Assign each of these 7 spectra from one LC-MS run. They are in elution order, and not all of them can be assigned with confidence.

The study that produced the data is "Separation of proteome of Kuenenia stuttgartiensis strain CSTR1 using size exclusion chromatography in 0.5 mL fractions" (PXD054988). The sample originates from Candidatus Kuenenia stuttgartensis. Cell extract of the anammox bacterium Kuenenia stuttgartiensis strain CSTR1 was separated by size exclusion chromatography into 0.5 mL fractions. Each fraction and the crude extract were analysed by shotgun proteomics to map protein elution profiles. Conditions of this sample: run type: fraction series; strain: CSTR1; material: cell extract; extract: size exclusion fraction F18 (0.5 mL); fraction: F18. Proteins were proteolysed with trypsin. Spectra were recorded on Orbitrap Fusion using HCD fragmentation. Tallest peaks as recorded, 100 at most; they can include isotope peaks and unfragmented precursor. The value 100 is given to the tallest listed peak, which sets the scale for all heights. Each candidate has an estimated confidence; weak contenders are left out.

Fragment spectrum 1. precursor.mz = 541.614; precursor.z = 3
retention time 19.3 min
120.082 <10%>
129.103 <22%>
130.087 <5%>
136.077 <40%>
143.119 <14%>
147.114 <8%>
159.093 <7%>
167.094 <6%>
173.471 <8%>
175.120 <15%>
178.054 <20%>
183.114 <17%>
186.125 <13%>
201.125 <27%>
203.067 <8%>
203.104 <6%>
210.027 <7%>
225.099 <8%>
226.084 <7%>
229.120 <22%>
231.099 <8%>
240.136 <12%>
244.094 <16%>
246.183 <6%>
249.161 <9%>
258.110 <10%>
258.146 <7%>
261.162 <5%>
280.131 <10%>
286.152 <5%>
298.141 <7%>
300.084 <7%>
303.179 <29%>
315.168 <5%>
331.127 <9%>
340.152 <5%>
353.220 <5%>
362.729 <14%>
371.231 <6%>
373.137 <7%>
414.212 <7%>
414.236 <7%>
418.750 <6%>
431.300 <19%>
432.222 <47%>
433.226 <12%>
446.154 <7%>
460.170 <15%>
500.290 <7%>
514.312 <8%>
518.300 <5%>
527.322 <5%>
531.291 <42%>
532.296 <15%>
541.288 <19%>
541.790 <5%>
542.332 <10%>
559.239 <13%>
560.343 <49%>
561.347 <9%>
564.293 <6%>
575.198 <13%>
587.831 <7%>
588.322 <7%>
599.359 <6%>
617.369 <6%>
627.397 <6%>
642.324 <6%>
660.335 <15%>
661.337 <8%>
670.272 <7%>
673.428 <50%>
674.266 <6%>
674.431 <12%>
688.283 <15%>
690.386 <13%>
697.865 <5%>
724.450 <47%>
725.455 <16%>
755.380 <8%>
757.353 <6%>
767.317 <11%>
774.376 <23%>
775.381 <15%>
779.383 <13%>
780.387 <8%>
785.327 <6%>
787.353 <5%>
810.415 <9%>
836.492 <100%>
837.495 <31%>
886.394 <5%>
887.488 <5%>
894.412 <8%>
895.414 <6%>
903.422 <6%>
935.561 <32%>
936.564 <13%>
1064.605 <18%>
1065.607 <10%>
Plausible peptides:
1. LDSDQEVYIEK[Carbamidomethyl]VK (90%)
Calculated mass: 1621.8199 Da
Explained intensity: 45%
Cleavages seen: 10 of 12
From protein: 4Fe-4S ferredoxin (KsCSTR_40350, Q1Q7P0)
Species: Kuenenia stuttgartiensis
Residues whose order the peaks leave open: S3-Q5
Fragment matches: 147.114 y1, 246.183 y2, 431.300 y3, 560.343 y4, 673.428 y5, 836.492 y6, 418.750 y6(2+), 935.561 y7, 1064.605 y8, 697.865 y11(2+), 755.380 y12(2+), 229.120 b2, 559.239 b5, 688.283 b6, 787.353 b7, 129.103 y1-18, 130.087 y1-17, 542.332 y4-18, 587.831 y9-18(2+), 588.322 y9-17(2+), 298.141 b3-18, 670.272 b6-18, 201.125 a2, 331.127 SDQ internal, 373.137 DQE internal, 414.236 EK[Carbamidomethyl]V internal, 446.154 DSDQ internal, 460.170 SDQE internal, 527.322 IEK[Carbamidomethyl]V internal, 136.077 imm Y, 561.347 y4 13C, 674.431 y5 13C, 837.495 y6 13C, 936.564 y7 13C, 1065.607 y8 13C

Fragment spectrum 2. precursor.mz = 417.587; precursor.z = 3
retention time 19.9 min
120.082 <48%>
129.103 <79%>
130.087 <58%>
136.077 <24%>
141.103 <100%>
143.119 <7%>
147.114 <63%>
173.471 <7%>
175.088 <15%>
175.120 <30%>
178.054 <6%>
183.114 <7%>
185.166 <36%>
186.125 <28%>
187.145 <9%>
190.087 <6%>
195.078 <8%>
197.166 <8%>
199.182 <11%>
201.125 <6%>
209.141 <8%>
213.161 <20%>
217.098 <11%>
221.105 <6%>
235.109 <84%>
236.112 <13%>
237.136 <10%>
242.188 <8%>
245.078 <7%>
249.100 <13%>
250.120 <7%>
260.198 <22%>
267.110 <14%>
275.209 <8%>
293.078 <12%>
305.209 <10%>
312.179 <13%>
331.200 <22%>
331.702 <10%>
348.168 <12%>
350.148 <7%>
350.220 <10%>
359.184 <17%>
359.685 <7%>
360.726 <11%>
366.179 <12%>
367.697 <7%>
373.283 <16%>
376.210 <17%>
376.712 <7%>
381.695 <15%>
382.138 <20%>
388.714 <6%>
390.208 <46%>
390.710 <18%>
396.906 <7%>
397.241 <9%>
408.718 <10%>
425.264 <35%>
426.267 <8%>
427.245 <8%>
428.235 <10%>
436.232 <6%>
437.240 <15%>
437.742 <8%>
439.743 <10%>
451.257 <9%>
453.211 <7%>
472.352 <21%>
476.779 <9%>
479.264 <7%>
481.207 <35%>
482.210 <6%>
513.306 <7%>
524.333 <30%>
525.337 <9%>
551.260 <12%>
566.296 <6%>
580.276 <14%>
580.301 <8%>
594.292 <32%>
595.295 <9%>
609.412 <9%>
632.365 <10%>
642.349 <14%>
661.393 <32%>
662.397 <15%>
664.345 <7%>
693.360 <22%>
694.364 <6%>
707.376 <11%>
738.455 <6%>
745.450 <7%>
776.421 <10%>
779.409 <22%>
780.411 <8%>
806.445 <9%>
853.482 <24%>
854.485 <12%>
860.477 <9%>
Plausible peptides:
1. [Carbamidomethyl]-KLVDEHVLIK (80%)
2. K[Carbamidomethyl]LVDEHVLIK (5%)
From protein: Hemerythrin HHE cation binding domain protein (KsCSTR_40340, Q1Q7N9)
Species: Kuenenia stuttgartiensis
Fragment matches (best match): 147.114 y1, 260.198 y2, 373.283 y3, 187.145 y3(2+), 472.352 y4, 609.412 y5, 305.209 y5(2+), 738.455 y6, 853.482 y7, 427.245 y7(2+), 476.779 y8(2+), 186.125 b1, 513.306 b4, 642.349 b5, 779.409 b6, 390.208 b6(2+), 439.743 b7(2+), 129.103 y1-18, 130.087 y1-17, 242.188 y2-18, 360.726 y6-18(2+), 141.103 b2-18(2+), 381.695 b6-17(2+), 348.168 EHV-18 internal, 350.220 HVL internal, 366.179 EHV internal, 382.138 DEH internal, 479.264 EHVL internal, 481.207 VDEH internal, 390.710 b6(2+) 13C, 482.210 VDEH internal 13C, 780.411 b6 13C, 854.485 y7 13C

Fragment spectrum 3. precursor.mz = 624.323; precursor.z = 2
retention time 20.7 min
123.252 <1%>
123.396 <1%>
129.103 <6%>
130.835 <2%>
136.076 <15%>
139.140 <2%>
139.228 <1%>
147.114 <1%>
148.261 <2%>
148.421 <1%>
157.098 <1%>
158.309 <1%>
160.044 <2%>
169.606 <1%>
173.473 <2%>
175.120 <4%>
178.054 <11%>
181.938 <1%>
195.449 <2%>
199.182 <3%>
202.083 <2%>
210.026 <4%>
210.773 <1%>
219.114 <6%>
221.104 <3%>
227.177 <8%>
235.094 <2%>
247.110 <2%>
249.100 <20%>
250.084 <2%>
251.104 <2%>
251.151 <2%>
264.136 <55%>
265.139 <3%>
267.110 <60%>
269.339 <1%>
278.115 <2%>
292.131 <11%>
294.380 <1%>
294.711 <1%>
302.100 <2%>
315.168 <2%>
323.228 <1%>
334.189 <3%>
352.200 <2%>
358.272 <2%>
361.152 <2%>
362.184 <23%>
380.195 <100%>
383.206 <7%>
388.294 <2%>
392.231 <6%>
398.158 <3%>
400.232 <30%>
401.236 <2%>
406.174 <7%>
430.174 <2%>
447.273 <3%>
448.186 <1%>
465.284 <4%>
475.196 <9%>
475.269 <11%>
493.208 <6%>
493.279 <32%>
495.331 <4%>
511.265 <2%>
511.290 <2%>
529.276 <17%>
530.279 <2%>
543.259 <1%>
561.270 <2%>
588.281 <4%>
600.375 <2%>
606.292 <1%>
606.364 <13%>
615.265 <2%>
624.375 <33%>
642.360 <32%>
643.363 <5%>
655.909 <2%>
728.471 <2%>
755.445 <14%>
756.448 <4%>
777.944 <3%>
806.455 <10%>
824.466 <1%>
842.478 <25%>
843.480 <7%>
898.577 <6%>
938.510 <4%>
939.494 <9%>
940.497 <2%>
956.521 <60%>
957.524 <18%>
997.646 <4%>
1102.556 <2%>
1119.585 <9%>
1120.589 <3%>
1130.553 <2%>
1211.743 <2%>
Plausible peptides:
1. [Carbamidomethyl]-AYNSLLEPQR (85%)
Calculated mass: 1246.6306 Da
Explained intensity: 47%
Cleavages seen: 8 of 9
From protein: Hydrazine synthase subunit alpha (kuste2861, Q1Q0T2)
Species: Kuenenia stuttgartiensis
Residues whose order the peaks leave open: P8-Q9
Fragment matches: 175.120 y1, 400.232 y3, 529.276 y4, 642.360 y5, 755.445 y6, 842.478 y7, 956.521 y8, 1119.585 y9, 292.131 b2, 406.174 b3, 493.208 b4, 606.292 b5, 383.206 y3-17, 511.265 y4-18, 824.466 y7-18, 938.510 y8-18, 939.494 y8-17, 1102.556 y9-17, 475.196 b4-18, 588.281 b5-18, 264.136 a2, 199.182 LL-28 internal, 202.083 NS internal, 227.177 LL internal, 278.115 YN internal, 315.168 NSL internal, 136.076 imm Y, 265.139 a2 13C, 401.236 y3 13C, 530.279 y4 13C, 643.363 y5 13C, 756.448 y6 13C, 843.480 y7 13C, 940.497 y8-17 13C, 957.524 y8 13C, 1120.589 y9 13C

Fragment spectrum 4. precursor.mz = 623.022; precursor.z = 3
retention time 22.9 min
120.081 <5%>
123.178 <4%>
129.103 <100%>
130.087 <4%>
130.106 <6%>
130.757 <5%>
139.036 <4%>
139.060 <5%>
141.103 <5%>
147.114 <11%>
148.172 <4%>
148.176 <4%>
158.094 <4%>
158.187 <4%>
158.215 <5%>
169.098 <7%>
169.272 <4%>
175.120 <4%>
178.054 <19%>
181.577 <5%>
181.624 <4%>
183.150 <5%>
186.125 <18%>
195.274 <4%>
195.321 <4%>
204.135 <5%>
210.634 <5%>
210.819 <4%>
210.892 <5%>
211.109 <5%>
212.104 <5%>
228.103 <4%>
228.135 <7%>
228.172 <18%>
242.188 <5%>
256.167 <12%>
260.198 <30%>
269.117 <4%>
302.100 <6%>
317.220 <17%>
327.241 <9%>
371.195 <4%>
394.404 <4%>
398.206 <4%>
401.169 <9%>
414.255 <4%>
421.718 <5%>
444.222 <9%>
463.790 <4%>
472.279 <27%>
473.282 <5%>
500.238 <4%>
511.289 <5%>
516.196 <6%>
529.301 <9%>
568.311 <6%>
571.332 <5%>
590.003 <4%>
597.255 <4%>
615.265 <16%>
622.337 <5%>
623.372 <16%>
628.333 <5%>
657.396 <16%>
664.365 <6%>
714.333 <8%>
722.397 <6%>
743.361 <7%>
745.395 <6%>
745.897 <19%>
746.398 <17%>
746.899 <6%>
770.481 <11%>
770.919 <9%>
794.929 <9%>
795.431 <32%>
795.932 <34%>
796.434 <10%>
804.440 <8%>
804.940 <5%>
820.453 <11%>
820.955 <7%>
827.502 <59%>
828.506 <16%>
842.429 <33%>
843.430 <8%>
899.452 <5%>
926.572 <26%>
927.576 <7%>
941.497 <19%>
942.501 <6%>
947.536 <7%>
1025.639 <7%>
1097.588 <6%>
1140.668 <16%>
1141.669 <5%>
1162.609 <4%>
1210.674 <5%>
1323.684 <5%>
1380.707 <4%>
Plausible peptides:
1. VKVGDEVDVVGIKPD[Carbamidomethyl]IK (55%)
2. VKVGDEVDVVGIK[Carbamidomethyl]PDIK (20%)
Fragment matches (best match): 147.114 y1, 260.198 y2, 529.301 y4, 657.396 y5, 770.481 y6, 827.502 y7, 414.255 y7(2+), 926.572 y8, 463.790 y8(2+), 1025.639 y9, 1140.668 y10, 770.919 y14(2+), 820.453 y15(2+), 590.003 y16(3+), 228.172 b2, 327.241 b3, 628.333 b6, 842.429 b8, 421.718 b8(2+), 941.497 b9, 1097.588 b11, 1210.674 b12, 804.440 b15(2+), 129.103 y1-18, 130.087 y1-17, 242.188 y2-18, 511.289 y4-18, 795.431 b15-18(2+), 256.167 VVG internal, 302.100 GDE internal, 371.195 DVVG internal, 398.206 KPD[Carbamidomethyl] internal, 401.169 VGDE internal, 130.106 y1-18 13C, 795.932 b15-18(2+) 13C, 796.434 b15-18(2+) 13C2, 804.940 b15(2+) 13C, 820.955 y15(2+) 13C, 828.506 y7 13C, 843.430 b8 13C, 927.576 y8 13C, 942.501 b9 13C, 1141.669 y10 13C

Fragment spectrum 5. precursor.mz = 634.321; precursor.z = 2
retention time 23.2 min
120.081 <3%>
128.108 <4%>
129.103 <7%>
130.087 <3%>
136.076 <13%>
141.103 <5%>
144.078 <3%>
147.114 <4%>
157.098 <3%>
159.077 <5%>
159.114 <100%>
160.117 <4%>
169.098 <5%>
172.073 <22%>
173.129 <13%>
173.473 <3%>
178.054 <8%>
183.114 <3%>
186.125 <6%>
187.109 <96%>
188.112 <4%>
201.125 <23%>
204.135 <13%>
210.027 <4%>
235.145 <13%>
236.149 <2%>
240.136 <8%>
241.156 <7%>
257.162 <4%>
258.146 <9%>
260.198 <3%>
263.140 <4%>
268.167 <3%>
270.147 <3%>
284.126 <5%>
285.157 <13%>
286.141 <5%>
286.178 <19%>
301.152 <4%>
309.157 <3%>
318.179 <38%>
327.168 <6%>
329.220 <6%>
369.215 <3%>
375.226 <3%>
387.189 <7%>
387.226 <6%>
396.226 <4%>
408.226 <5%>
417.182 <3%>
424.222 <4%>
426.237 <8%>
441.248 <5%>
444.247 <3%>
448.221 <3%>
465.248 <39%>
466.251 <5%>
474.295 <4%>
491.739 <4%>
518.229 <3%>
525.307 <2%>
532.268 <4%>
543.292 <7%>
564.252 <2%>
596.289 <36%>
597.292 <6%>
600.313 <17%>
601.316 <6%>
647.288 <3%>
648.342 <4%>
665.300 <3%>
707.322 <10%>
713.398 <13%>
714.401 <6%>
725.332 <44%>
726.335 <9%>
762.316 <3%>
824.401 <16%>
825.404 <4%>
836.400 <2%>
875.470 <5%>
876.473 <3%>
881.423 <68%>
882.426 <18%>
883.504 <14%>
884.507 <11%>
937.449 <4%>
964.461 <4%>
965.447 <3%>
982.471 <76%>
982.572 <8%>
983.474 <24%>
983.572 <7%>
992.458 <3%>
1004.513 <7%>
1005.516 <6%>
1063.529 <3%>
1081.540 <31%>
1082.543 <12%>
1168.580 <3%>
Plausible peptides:
1. SVVTGVEMFNK[Carbamidomethyl] (50%)
Fragment matches: 204.135 y1, 318.179 y2, 465.248 y3, 596.289 y4, 725.332 y5, 824.401 y6, 881.423 y7, 982.471 y8, 491.739 y8(2+), 1081.540 y9, 187.109 b2, 286.178 b3, 387.226 b4, 444.247 b5, 186.125 y1-18, 301.152 y2-17, 448.221 y3-17, 707.322 y5-18, 964.461 y8-18, 965.447 y8-17, 1063.529 y9-18, 532.268 y9-18(2+), 169.098 b2-18, 268.167 b3-18, 369.215 b4-18, 426.237 b5-18, 525.307 b6-18, 159.114 a2, 129.103 GV-28 internal, 157.098 GV internal, 159.077 TG internal, 173.129 VT-28 internal, 183.114 VT-18 internal, 201.125 VT internal, 240.136 VTG-18 internal, 258.146 VTG internal, 286.141 GVE internal, 387.189 TGVE internal, 417.182 GVEM internal, 120.081 imm F, 160.117 a2 13C, 188.112 b2 13C, 466.251 y3 13C, 597.292 y4 13C, 726.335 y5 13C, 825.404 y6 13C, 882.426 y7 13C, 983.474 y8 13C, 1082.543 y9 13C

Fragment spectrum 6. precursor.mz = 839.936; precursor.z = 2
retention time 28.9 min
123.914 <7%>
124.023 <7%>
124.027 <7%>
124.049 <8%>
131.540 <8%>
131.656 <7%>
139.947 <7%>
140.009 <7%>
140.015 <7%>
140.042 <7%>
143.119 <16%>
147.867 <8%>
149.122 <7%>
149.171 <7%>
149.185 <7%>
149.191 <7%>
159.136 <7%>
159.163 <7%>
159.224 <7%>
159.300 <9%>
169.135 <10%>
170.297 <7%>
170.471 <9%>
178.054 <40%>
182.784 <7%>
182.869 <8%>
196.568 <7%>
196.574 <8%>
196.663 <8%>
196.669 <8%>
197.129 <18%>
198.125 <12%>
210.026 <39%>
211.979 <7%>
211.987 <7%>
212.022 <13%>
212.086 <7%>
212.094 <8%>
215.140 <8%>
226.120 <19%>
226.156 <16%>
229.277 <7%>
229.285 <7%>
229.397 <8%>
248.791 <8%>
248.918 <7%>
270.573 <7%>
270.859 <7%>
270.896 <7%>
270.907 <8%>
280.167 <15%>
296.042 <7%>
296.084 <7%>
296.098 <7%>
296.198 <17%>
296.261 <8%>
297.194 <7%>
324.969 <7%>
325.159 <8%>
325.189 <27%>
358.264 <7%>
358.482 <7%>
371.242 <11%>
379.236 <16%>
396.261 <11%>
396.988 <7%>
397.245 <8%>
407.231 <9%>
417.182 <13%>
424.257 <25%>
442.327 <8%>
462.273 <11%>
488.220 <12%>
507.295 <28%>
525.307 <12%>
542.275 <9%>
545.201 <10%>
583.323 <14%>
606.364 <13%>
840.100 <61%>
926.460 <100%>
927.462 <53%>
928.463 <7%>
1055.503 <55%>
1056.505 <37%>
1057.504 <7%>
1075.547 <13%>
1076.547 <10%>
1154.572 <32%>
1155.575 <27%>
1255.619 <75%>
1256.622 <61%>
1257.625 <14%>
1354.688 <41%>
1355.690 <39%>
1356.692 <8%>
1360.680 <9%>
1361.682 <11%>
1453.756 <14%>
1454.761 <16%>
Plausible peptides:
1. [Carbamidomethyl]-APVVTVEPMGVFYGR (65%)
Fragment matches: 542.275 y4, 926.460 y8, 1055.503 y9, 1154.572 y10, 1255.619 y11, 1354.688 y12, 1453.756 y13, 226.120 b2, 325.189 b3, 424.257 b4, 525.307 b5, 507.295 b5-18, 606.364 b6-18, 198.125 a2, 297.194 a3, 396.261 a4, 296.198 PVV internal, 397.245 PVVT internal, 927.462 y8 13C, 928.463 y8 13C2, 1056.505 y9 13C, 1057.504 y9 13C2, 1155.575 y10 13C, 1256.622 y11 13C, 1257.625 y11 13C2, 1355.690 y12 13C, 1356.692 y12 13C2, 1454.761 y13 13C

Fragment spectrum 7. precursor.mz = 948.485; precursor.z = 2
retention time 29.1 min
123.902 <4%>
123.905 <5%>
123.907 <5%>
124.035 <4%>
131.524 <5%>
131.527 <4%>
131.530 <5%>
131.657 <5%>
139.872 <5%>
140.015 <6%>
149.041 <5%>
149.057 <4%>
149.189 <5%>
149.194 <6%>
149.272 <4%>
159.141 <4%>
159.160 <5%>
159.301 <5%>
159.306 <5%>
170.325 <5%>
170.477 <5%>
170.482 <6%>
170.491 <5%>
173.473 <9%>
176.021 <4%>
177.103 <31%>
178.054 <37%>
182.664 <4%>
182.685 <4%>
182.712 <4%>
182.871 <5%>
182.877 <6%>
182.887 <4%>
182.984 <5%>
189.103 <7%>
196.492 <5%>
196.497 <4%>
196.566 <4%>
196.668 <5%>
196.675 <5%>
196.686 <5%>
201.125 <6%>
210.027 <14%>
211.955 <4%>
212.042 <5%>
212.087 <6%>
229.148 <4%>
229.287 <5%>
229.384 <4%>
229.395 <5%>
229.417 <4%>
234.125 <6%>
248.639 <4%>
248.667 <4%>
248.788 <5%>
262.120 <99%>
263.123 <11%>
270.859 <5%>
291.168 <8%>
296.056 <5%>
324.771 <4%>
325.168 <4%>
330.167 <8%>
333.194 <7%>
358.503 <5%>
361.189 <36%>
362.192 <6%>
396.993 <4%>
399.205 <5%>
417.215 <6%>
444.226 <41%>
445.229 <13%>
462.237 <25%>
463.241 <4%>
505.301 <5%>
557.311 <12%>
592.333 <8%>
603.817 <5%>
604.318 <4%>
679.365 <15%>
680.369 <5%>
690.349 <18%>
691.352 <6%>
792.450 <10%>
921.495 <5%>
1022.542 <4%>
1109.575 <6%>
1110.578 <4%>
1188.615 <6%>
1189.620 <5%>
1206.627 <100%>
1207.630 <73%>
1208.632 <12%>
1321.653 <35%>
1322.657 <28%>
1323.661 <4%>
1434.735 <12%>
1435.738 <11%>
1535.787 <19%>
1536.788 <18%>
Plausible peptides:
1. [Carbamidomethyl]-FGVTLDPSTEISSTIGSK (75%)
Fragment matches: 291.168 y3, 505.301 y5, 592.333 y6, 679.365 y7, 792.450 y8, 921.495 y9, 1022.542 y10, 1109.575 y11, 1206.627 y12, 603.817 y12(2+), 1321.653 y13, 1434.735 y14, 1535.787 y15, 262.120 b2, 361.189 b3, 462.237 b4, 690.349 b6, 1188.615 y12-18, 444.226 b4-18, 557.311 b5-18, 177.103 a1, 234.125 a2, 333.194 a3, 201.125 VT internal, 330.167 TLD internal, 263.123 b2 13C, 362.192 b3 13C, 445.229 b4-18 13C, 463.241 b4 13C, 604.318 y12(2+) 13C, 680.369 y7 13C, 691.352 b6 13C, 1110.578 y11 13C, 1189.620 y12-18 13C, 1207.630 y12 13C, 1208.632 y12 13C2, 1322.657 y13 13C, 1323.661 y13 13C2, 1435.738 y14 13C, 1536.788 y15 13C